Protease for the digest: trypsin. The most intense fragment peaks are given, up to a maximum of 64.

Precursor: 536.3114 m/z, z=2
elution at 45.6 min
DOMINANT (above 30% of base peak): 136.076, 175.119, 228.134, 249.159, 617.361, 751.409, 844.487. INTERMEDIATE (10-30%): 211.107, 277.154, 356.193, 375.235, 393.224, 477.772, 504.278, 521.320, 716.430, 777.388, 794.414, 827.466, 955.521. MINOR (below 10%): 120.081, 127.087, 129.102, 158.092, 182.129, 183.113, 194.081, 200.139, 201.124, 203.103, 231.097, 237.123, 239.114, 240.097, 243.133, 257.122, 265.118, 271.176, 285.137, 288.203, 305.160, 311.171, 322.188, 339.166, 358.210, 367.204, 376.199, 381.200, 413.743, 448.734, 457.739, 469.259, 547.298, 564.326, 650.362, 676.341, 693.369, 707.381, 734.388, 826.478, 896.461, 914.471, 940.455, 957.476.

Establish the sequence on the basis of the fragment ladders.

Precursor neutral mass is 1070.608 Da (m/z 536.3114, charge state 2+).

The y ions, taken from the C-terminus, build up from water plus a proton (19.018):
y1 175.119: +156.101 = R
y2 288.203: +113.084 = L/I
y3 375.235: +87.032 = S
y4 504.278: +129.043 = E
y5 617.361: +113.083 = L/I
y6 716.430: +99.069 = V
y7 844.487: +128.057 = Q
Gap between the last y ion and the whole peptide (MH+): 227.13 = a mass that would fit A + R, or L/I + N, or Q + V

With a proton (1.007) as the starting point, the b ladder from the N-terminus reads:
b2 228.134: +227.127 = a mass that would fit A + R, or L/I + N, or Q + V
b3 356.193: +128.059 = Q

Sequence with mass gaps: {227.127}QVLESLR. Read L as L or I.

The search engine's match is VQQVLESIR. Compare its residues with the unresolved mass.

227.127 Da is VQ, whose residues add up to 227.127.
Peptide mass: 1070.608 Da (calculated).

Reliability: 0.99
Assigned peaks:
158.092: y1-17
175.119: y1
183.113: int. SI-18
200.139: a2
201.124: int. SI
211.107: b2-17
228.134: b2
243.133: int. LE
271.176: y2-17
288.203: y2
339.166: b3-17
356.193: b3
358.210: y3-17
375.235: y3
413.743: y7-18(2+)
477.772: y8-18(2+)
504.278: y4
617.361: y5
716.430: y6
826.478: y7-18
827.466: y7-17
844.487: y7
955.521: y8-17